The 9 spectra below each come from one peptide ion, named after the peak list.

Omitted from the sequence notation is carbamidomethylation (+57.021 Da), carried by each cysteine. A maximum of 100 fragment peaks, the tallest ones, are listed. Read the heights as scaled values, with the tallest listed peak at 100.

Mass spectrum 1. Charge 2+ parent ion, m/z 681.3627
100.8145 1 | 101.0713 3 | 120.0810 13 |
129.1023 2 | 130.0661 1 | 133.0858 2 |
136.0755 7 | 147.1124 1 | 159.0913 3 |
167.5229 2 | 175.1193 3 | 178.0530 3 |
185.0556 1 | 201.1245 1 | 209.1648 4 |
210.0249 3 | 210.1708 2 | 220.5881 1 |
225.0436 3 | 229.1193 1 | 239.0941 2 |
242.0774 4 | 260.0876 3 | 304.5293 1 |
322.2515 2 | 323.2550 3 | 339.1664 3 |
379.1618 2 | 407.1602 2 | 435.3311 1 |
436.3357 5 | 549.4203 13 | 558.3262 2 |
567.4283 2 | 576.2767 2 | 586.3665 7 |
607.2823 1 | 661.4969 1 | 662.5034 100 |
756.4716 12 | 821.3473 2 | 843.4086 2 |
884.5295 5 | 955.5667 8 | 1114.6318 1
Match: DSGFAQGLGGAILR
Estimated confidence: 0.90
Calculated monoisotopic mass: 1360.7099 Da
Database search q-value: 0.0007
Annotation: immonium F 120.0810; y(8) 756.4716; y(10) 955.5667; y(6) 586.3665; y(9) 884.5295; b(3)-H2O 242.0774; b(3) 260.0876; immonium Q 101.0713; y(1) 175.1193; b(4) 407.1602; a(4) 379.1618; b(2)-H2O 185.0556

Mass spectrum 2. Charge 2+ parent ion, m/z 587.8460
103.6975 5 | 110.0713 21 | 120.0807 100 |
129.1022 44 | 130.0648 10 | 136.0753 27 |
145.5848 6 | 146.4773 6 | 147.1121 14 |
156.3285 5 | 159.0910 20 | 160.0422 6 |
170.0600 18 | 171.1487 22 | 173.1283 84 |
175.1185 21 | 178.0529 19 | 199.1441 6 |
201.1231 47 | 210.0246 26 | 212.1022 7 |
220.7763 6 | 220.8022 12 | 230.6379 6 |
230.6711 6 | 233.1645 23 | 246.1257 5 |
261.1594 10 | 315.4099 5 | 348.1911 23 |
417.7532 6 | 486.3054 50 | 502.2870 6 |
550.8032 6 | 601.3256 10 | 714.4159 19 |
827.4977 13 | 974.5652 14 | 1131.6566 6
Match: SLFIIDPNKK
Estimated confidence: 0.99
Calculated monoisotopic mass: 1173.6758 Da
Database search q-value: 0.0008
Annotation: immonium F 120.0807; a(2) 173.1283; y(4) 486.3054; b(2) 201.1231; y(1)-H2O 129.1022; internal-LF-CO 233.1645; b(3) 348.1911; y(6) 714.4159; y(1) 147.1121; y(8) 974.5652; y(7) 827.4977; internal-LF 261.1594; y(5) 601.3256; internal-PN 212.1022

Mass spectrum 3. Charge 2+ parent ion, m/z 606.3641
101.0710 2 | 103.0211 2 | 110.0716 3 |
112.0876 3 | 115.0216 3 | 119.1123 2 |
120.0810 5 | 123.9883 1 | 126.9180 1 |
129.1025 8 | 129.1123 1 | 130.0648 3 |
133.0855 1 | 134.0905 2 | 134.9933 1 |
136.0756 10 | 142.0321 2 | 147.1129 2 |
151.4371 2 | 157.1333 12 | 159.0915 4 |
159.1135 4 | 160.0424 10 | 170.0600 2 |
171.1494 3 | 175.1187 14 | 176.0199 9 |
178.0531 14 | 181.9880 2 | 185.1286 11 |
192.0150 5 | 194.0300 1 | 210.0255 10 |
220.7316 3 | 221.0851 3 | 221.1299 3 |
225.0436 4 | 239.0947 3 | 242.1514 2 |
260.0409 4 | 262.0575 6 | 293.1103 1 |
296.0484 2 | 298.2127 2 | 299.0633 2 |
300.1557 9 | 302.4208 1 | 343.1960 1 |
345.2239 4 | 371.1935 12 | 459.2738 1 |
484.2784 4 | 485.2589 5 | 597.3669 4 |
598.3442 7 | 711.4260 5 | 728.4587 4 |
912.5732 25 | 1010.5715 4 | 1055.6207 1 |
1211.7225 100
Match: ALDAILLGNRR
Estimated confidence: 0.99
Calculated monoisotopic mass: 1210.7146 Da
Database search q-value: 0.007
Annotation: parent 1211.7225; y(8) 912.5732; y(1) 175.1187; b(4) 371.1935; a(2) 157.1333; b(2) 185.1286; b(3) 300.1557; y(5)-NH3 598.3442; y(4)-NH3 485.2589; y(6)-NH3 711.4260; y(9)-NH3 1010.5715; b(5) 484.2784; y(6) 728.4587; b(6) 597.3669; immonium R-NH3 112.0876; internal-AIL 298.2127; a(4) 343.1960; immonium R 129.1123

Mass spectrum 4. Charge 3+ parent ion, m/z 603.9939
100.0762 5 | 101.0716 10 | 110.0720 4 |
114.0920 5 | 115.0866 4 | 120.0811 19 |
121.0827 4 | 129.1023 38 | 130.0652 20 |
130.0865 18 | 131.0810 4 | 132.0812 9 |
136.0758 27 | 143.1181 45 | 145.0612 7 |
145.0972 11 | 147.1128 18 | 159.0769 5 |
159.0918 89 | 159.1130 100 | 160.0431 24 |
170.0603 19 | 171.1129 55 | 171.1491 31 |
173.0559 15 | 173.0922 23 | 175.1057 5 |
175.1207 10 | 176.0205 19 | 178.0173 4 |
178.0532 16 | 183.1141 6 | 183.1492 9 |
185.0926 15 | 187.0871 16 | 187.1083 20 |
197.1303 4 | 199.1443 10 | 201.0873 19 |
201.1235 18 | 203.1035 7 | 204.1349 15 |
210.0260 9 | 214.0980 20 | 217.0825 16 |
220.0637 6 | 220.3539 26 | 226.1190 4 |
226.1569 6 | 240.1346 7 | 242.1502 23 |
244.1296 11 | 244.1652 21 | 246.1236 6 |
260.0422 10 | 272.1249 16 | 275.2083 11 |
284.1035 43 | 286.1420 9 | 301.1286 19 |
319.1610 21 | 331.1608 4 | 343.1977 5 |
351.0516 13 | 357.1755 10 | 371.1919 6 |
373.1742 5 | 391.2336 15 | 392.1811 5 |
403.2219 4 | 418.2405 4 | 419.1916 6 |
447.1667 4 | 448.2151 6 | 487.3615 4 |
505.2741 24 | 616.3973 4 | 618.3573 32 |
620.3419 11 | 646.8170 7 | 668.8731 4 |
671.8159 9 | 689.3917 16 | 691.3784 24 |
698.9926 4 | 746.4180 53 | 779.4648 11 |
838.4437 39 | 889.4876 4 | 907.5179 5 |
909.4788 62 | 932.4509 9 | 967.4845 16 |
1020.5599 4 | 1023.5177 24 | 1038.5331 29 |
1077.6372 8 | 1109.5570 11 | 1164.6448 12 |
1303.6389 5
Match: DGVTTTASGLQYEIVKK
Estimated confidence: 0.90
Calculated monoisotopic mass: 1808.9520 Da
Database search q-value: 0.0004
Annotation: y(1)-H2O 129.1023; y(11) 2+ 618.3573; immonium Y 136.0758; y(1)-NH3 130.0865; y(1) 147.1128; b(3) 272.1249; b(2) 173.0559; y(10) 1164.6448; y(2) 275.2083; a(3) 244.1296; y(6) 779.4648; immonium Q 101.0716; y(9) 1077.6372; a(2) 145.0612; b(4) 373.1742; y(7) 907.5179; y(12) 2+ 668.8731; y(5) 616.3973; y(4) 487.3615

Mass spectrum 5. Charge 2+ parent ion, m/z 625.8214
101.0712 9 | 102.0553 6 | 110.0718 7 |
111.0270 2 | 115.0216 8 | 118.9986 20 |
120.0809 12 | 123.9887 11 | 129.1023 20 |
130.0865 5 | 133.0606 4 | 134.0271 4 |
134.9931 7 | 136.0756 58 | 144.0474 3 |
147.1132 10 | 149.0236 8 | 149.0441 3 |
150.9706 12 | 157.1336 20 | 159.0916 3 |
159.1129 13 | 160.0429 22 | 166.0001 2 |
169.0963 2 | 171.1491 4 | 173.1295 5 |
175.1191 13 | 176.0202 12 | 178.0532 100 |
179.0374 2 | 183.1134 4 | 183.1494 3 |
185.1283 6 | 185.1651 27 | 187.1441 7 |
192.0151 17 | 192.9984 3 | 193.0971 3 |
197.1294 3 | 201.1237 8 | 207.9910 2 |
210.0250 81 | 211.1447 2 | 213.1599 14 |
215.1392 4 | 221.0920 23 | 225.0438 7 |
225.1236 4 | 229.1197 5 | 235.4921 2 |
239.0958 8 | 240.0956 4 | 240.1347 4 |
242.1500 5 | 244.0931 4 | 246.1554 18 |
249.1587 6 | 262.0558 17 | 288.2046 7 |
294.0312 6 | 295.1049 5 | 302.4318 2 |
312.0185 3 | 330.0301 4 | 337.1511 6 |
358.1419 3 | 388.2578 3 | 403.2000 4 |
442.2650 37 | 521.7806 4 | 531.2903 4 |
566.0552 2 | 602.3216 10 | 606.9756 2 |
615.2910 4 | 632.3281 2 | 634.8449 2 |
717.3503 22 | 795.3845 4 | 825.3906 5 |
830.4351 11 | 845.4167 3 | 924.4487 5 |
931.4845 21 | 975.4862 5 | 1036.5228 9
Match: YGVTLDAGLDAR
Estimated confidence: 0.99
Calculated monoisotopic mass: 1249.6303 Da
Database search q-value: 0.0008
Annotation: immonium Y 136.0756; b(2) 221.0920; y(7) 717.3503; y(9) 931.4845; y(2) 246.1554; y(1) 175.1191; y(8) 830.4351; y(6) 602.3216; internal-AGL 242.1500; y(5) 531.2903; b(4)-H2O 403.2000; internal-DAG 244.0931; a(2) 193.0971

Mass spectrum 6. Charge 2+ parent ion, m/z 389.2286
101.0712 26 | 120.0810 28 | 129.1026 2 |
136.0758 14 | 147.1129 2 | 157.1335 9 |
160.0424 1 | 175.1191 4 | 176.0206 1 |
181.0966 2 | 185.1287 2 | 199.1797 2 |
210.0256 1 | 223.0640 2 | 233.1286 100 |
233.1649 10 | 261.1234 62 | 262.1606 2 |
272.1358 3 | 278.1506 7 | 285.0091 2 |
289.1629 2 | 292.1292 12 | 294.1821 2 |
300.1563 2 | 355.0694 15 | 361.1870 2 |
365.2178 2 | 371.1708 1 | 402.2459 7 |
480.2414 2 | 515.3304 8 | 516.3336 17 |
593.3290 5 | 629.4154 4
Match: ALIDAFK
Estimated confidence: 0.90
Calculated monoisotopic mass: 776.4432 Da
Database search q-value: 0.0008
Annotation: immonium F 120.0810; a(2) 157.1335; y(5) 593.3290; y(1)-H2O 129.1026; y(4) 480.2414; y(2) 294.1821; y(1) 147.1129; b(2) 185.1287; y(3) 365.2178

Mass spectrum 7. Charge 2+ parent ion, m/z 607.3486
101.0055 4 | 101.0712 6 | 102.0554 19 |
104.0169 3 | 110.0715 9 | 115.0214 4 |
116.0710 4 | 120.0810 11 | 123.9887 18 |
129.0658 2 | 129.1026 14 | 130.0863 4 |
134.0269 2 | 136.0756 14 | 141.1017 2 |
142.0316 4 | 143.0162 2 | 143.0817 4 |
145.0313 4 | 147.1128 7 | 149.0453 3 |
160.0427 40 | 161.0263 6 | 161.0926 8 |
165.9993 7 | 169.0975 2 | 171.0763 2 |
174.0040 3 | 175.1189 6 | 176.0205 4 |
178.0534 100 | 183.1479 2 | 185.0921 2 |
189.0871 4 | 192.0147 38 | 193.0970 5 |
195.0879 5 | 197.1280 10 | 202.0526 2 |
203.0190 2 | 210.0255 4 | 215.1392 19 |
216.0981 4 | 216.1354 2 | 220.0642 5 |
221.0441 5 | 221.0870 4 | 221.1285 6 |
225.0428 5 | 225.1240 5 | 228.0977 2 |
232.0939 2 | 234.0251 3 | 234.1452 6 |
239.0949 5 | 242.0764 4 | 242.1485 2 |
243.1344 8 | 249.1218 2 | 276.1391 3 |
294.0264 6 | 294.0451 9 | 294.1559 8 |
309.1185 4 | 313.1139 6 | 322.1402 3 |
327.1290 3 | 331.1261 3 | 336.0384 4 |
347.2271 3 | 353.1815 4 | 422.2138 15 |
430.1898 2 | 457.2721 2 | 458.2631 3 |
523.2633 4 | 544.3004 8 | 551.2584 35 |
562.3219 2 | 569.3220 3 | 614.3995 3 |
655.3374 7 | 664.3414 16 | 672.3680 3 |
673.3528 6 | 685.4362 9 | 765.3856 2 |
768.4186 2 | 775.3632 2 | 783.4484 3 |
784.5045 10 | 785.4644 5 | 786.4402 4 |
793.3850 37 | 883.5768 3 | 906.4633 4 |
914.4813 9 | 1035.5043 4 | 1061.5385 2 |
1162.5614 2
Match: DGSAVVAVILNR
Estimated confidence: 0.90
Calculated monoisotopic mass: 1212.6826 Da
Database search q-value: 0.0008
Annotation: y(7) 784.5045; y(6) 685.4362; b(4)-H2O 313.1139; y(1) 175.1189; b(3)-H2O 242.0764; b(4) 331.1261; y(8) 883.5768; y(5) 614.3995; b(5) 430.1898; a(3) 232.0939

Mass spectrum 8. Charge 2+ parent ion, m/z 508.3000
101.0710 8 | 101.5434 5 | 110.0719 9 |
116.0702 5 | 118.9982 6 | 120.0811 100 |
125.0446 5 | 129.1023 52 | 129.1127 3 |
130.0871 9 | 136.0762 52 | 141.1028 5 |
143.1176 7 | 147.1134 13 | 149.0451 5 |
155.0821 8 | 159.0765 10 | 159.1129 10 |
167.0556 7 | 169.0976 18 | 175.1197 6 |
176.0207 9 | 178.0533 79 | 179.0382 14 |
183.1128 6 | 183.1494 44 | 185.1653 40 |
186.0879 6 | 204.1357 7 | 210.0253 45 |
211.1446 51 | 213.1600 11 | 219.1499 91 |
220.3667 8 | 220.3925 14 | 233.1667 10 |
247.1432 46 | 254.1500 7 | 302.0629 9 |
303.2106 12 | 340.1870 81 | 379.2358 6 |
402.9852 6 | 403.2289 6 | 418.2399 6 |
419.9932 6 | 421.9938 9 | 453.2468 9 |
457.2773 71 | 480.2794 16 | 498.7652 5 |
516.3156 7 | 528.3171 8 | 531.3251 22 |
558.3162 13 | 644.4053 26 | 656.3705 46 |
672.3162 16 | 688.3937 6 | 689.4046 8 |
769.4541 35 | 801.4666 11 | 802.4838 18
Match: VFLGAAPGVGK
Estimated confidence: 0.99
Calculated monoisotopic mass: 1014.5862 Da
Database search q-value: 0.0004
Annotation: immonium F 120.0811; a(2) 219.1499; y(5) 457.2773; y(1)-H2O 129.1023; b(2) 247.1432; b(7) 656.3705; y(9) 769.4541; y(1) 147.1134; y(1)-NH3 130.0871; y(6) 528.3171; internal-PGV 254.1500; y(2) 204.1357

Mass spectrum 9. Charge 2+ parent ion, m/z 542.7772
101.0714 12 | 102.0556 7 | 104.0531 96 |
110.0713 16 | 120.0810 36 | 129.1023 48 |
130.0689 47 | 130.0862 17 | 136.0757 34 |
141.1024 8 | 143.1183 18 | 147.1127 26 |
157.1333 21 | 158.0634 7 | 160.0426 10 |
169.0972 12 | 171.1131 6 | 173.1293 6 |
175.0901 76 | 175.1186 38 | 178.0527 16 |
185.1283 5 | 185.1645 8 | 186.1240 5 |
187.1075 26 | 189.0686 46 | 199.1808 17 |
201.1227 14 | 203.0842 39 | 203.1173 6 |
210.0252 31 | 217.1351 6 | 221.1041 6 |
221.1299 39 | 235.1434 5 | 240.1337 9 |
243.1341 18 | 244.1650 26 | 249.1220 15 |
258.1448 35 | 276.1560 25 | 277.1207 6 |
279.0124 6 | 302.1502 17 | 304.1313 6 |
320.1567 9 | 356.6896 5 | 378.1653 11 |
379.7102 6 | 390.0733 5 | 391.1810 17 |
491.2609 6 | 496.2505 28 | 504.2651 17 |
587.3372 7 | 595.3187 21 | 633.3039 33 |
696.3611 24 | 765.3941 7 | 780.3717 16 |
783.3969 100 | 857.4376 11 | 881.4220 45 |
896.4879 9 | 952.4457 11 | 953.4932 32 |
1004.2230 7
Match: MGISTVASYR
Estimated confidence: 0.99
Calculated monoisotopic mass: 1083.5383 Da
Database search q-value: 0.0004
Annotation: y(7) 783.3969; immonium M 104.0531; b(2) 189.0686; y(1) 175.1186; internal-GIS 258.1448; immonium Y 136.0757; y(9) 953.4932; y(4) 496.2505; y(6) 696.3611; y(5) 595.3187; b(3) 302.1502; internal-GIS-H2O 240.1337; y(8) 896.4879; y(7)-H2O 765.3941

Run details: Protease for the digest: trypsin. The spectra were recorded on Orbitrap Fusion. Fragments with a clear isotope pattern were recalculated as singly charged ions.